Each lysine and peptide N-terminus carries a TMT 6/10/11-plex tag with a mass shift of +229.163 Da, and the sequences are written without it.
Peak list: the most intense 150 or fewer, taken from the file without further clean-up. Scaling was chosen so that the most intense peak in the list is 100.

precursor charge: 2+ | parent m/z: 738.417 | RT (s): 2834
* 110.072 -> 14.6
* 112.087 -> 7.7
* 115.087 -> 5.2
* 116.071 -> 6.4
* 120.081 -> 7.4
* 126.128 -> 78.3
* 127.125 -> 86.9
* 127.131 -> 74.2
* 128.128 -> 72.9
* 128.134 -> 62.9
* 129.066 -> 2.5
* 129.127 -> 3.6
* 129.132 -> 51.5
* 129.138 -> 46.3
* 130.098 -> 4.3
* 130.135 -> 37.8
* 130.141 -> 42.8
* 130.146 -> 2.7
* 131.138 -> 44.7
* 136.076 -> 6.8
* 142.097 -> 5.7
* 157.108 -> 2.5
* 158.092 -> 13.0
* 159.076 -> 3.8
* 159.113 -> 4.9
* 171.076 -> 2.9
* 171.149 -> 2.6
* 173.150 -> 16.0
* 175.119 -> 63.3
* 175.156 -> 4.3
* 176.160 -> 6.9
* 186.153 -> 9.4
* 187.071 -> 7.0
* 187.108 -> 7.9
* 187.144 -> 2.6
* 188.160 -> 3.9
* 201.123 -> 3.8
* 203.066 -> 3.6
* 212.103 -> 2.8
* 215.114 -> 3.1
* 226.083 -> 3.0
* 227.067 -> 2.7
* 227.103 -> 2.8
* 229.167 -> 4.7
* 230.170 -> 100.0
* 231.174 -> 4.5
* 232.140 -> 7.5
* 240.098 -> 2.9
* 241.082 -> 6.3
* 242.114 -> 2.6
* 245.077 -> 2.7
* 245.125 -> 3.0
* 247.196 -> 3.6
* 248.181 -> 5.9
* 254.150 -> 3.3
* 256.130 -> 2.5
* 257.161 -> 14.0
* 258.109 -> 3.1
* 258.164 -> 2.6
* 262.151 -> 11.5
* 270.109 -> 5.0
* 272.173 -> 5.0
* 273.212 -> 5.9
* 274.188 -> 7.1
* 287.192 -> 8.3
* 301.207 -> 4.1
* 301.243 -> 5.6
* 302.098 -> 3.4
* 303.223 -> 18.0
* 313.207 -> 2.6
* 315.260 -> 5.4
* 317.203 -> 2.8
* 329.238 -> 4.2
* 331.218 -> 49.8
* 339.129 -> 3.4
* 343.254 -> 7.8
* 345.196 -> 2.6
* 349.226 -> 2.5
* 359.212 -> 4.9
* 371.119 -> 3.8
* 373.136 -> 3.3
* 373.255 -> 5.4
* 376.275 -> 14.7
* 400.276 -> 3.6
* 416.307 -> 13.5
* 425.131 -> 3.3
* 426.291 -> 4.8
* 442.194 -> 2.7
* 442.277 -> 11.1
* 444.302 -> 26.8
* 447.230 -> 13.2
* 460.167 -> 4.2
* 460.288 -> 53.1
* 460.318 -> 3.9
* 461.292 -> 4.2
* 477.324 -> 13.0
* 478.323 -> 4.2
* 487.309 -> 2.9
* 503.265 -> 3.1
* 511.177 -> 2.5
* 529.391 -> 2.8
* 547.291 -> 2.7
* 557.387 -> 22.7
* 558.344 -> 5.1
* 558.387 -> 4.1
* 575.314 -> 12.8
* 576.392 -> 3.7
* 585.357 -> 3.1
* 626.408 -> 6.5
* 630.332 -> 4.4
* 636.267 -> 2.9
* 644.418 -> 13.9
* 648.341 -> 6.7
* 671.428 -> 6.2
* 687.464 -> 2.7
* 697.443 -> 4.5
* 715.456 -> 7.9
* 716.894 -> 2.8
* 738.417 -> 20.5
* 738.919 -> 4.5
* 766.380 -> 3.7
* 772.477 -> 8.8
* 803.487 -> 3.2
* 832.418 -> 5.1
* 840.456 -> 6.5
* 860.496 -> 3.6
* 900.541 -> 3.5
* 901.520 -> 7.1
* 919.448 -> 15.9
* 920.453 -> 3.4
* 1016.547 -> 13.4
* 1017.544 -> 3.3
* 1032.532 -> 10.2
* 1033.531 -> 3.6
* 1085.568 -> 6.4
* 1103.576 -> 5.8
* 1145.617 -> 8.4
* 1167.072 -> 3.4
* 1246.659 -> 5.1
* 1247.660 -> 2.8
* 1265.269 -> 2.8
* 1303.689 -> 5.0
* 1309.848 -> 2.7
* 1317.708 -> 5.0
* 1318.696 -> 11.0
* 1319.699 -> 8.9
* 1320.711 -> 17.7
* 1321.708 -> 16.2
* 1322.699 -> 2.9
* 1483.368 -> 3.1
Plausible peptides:
1. TIISAGEDSVVR	0.99
Mods: only the fixed ones; Elemental formula: C60[13C]4H111N16[15N]O22; Share of listed intensity explained: 73%; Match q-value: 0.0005; Observed mass: 1474.819 Da
Assignments:
175.119: y1 +R
274.188: y2 +V
373.255: y3 +V
460.288: y4 +S
575.314: y5 +D
832.418: y8 +AGE
919.448: y9 +S
1032.532: y10 +I
1145.617: y11 +I
331.218: b1 +T
444.302: b2 +I
557.387: b3 +I
644.418: b4 +S
715.456: b5 +A
772.477: b6 +G
901.520: b7 +E
1016.547: b8 +D
1103.576: b9 +S
157.108: y1-H2O
158.092: y1-NH3
257.161: y2-NH3
442.277: y4-H2O
426.291: b2-H2O
626.408: b4-H2O
697.443: b5-H2O
1085.568: b9-H2O
303.223: a1
416.307: a2
529.391: a3
687.464: a5
738.417: prec^2
129.066: internal-AG
159.076: internal-SA
159.113: internal-SV-CO
187.071: internal-GE
187.108: internal-SV
201.123: internal-IS
203.066: internal-DS
227.067: internal-ED-H2O
240.098: internal-AGE-H2O
245.077: internal-ED
258.109: internal-AGE
302.098: internal-GED
373.136: internal-AGED
112.087: imm. R-NH3
230.170: intact tag
126.128: tag reporter
127.125: tag reporter
127.131: tag reporter
128.128: tag reporter
128.134: tag reporter
129.127: tag reporter
129.132: tag reporter
129.138: tag reporter
130.135: tag reporter
130.141: tag reporter
130.146: tag reporter
131.138: tag reporter
231.174: intact tag+i
258.164: y2-NH3+i
461.292: y4+i
558.387: b3+i
738.919: prec^2+i
920.453: y9+i
1017.544: b8+i
1033.531: y10+i

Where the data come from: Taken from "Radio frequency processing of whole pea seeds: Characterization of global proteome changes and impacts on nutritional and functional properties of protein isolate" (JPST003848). Species of origin: Lathyrus oleraceus subsp. oleraceus. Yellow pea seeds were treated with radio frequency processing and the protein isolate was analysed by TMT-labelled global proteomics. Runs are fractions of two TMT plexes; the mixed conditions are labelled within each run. Sample conditions: material: seed protein isolate. Digestion of the proteins employed trypsin. The measurements used Q Exactive as the mass spectrometer and HCD for fragmentation.